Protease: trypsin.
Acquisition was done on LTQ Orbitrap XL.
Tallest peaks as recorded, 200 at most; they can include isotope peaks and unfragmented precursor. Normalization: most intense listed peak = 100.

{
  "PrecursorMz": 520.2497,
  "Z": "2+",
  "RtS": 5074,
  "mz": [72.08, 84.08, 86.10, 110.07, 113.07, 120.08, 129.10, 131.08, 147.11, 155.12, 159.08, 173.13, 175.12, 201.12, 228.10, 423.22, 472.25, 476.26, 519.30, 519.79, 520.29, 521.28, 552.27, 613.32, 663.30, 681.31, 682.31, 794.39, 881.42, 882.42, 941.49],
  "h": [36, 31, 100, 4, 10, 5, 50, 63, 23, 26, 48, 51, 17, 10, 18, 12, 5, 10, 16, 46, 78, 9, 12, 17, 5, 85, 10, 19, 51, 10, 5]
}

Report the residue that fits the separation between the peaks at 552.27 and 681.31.
The step is 129.04; glutamate (E) has residue mass 129.04 and matches it.

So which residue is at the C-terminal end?
K, lysine.

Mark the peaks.
147.11 y1 +K, 423.22 y3 +FE, 552.27 y4 +E, 681.31 y5 +E, 794.39 y6 +I, 881.42 y7 +S, 159.08 b2 +AS, 129.10 y1-H2O, 663.30 y5-H2O, 228.10 b3-H2O, 131.08 a2, 173.13 internal-SI-CO, 201.12 internal-SI, 84.08 immonium K-NH3, 86.10 immonium L/I, 120.08 immonium F, 682.31 y5 iso1, 882.42 y7 iso1

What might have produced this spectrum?
ASSIEEFEK
ID confidence: high